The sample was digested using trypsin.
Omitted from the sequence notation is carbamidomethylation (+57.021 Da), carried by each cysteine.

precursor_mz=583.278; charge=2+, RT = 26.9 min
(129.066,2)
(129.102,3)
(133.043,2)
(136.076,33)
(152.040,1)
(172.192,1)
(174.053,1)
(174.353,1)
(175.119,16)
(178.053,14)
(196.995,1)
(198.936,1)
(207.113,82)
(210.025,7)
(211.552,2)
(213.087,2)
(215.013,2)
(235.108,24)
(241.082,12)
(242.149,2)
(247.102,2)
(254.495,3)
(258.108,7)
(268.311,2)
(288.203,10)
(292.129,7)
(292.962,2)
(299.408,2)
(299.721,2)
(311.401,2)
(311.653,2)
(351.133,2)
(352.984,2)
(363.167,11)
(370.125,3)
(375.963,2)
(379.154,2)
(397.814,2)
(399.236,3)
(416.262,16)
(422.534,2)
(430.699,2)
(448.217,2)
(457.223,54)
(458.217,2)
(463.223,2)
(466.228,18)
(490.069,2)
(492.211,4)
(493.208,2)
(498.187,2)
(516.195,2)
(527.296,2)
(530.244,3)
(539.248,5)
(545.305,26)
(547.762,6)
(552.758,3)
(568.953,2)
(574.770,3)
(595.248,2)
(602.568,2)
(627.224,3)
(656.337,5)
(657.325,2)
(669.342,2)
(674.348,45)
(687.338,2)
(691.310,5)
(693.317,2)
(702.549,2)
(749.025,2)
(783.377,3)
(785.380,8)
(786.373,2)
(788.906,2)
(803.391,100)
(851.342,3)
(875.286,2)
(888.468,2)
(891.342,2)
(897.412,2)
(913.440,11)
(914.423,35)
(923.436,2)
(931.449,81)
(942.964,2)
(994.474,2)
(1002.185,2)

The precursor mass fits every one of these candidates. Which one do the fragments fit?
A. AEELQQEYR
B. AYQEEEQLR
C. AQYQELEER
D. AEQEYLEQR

The answer is B. Count of matched b and y ions: 2 for A, 12 for B, 4 for C and 3 for D.

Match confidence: 0.99
Interpreted peaks:
136.076	imm. Y
175.119	y1
207.113	a2
235.108	b2
242.149	internal QL
258.108	internal QE
288.203	y2
292.129	internal YQ
363.167	b3
399.236	y3-NH3
416.262	y3
457.223	y7-H2O²⁺
466.228	y7²⁺
492.211	b4
516.195	internal QEEE
527.296	y4-H2O
539.248	y8-NH3²⁺
545.305	y4
547.762	y8²⁺
574.770	precursor-NH3²⁺
656.337	y5-H2O
657.325	y5-NH3
674.348	y5
785.380	y6-H2O
803.391	y6
913.440	y7-H2O
914.423	y7-NH3
931.449	y7